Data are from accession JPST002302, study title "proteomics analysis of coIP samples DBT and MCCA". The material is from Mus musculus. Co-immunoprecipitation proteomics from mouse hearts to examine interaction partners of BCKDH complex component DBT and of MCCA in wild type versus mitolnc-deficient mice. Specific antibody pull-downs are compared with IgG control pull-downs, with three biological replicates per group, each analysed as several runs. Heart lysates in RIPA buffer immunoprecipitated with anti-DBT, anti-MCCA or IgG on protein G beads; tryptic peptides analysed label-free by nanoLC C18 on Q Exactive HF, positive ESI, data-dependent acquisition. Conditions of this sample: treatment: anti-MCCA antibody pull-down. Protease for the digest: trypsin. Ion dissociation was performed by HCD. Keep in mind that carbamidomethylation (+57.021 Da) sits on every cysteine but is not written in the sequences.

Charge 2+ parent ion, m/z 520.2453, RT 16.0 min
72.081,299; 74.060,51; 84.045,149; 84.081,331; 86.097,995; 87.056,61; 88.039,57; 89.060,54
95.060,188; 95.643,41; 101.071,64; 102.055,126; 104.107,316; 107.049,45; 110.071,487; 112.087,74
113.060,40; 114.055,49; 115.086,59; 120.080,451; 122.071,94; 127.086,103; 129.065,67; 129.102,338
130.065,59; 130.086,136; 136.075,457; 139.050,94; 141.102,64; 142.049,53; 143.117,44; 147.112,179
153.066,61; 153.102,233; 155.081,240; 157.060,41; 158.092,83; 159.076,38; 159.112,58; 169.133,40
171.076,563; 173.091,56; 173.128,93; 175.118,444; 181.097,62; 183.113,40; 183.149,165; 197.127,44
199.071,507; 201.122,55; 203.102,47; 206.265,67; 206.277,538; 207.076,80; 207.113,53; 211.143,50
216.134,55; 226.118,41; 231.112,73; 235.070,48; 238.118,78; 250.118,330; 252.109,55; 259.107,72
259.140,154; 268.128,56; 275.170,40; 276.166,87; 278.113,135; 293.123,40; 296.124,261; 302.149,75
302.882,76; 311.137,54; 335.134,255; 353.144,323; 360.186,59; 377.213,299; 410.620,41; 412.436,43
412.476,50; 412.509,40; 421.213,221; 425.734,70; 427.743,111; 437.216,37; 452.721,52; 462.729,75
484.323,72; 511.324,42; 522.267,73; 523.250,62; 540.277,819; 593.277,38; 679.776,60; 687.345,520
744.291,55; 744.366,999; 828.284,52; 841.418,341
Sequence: (+26.02)-DGPGFYTTR
Confidence: 85%
Calculated monoisotopic mass: 1038.4771 Da | Mass error: -1.0 ppm | Protein's organism: Mus musculus
Peak labels: 175.118 y1; 276.166 y2; 377.213 y3; 540.277 y4; 687.345 y5; 744.366 y6; 841.418 y7; 421.213 y7^2; 142.049 b1; 199.071 b2; 296.124 b3; 353.144 b4; 158.092 y1-17; 259.140 y2-17; 360.186 y3-17; 522.267 y4-18; 523.250 y4-17; 278.113 b3-18; 335.134 b4-18; 114.055 a1; 171.076 a2; 268.128 a3; 127.086 GP-28 internal; 155.081 GP internal; 203.102 TT internal; 302.149 PGF internal; 311.137 FY internal; 74.060 imm(T); 88.039 imm(D); 112.087 imm(R-17); 120.080 imm(F); 136.075 imm(Y)